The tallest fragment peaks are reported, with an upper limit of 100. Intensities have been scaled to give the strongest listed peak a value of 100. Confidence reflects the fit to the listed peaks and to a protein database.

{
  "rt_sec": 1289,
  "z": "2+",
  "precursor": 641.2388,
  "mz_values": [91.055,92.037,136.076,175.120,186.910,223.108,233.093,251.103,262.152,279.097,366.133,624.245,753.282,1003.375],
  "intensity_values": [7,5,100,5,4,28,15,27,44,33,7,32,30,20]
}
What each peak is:
175.120: y1 +R
262.152: y2 +S
624.245: y5 +SC[+57.0215]D
753.282: y6 +E
1003.375: y8 +SY
279.097: b2 +YD
366.133: b3 +S
251.103: a2
136.076: immonium Y
Ranked matches:
1) YDSYESC[+57.0215]DSR [0.99]
Modified residues: carbamidomethylation on C7
Calculated monoisotopic mass: 1280.4615 Da
Precursor mass error: +1.2 ppm
From protein: A-kinase anchor protein 8-like (AKAP8L, Q9ULX6)
Residues: 122-131
Observed mass: 1280.463 Da
Order not shown by the fragments: Y1-D2, S6-D8

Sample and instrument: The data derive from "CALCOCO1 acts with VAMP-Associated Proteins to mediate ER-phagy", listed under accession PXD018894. Material from Homo sapiens was analysed. Digestion enzyme: trypsin. Spectra from Q Exactive, fragmentation method HCD.